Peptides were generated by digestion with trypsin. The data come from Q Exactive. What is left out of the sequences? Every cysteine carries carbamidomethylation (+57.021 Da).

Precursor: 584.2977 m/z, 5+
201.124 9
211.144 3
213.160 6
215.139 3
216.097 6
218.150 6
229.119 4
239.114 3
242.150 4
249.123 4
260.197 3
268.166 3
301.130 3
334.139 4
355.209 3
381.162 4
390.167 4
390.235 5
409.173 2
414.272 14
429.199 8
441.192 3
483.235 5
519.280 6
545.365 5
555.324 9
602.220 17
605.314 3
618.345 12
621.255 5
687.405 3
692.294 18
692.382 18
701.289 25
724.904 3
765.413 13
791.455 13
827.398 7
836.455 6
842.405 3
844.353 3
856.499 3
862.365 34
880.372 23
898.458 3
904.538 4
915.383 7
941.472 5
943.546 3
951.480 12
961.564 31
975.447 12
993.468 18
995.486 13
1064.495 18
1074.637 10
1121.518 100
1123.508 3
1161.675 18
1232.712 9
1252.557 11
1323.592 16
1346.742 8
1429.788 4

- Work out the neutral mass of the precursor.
  2916.452 Da, which is the difference m/z − 1.00728 multiplied by 5.

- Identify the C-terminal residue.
  Lysine [K].

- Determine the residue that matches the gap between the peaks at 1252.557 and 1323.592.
  The gap is 71.035, which matches alanine (A), residue mass 71.037.

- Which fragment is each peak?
  201.124: int SL, 213.160: int LV, 215.139: int TL, 216.097: int TN, 239.114: b2, 242.150: int LAG, 249.123: int FT, 355.209: y3, 381.162: b7-H2O 2+, 390.167: b7 2+, 555.324: y5, 621.255: b5, 692.294: b6, 692.382: y6, 791.455: y7, 862.365: b8-H2O, 880.372: b8, 904.538: y8, 943.546: y9-H2O, 961.564: y9, 975.447: b9-H2O, 993.468: b9, 1064.495: b10, 1074.637: y10, 1121.518: b11, 1161.675: y11, 1232.712: y12, 1252.557: b12, 1323.592: b13, 1346.742: y13, 1429.788: y14-H2O

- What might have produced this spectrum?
  THMHNASTLAGMAFTNASLGLVHSLAHK
Confidence: confident
Looks chimeric with: HYADDVVDAFVETAAK, charge 3, m/z 584.28; its peaks: 218.150: y2, 301.130: b2, 390.235: y4, 519.280: y5, 602.220: b5, 618.345: y6, 701.289: b6, 765.413: y7, 836.455: y8, 915.383: b8, 951.480: y9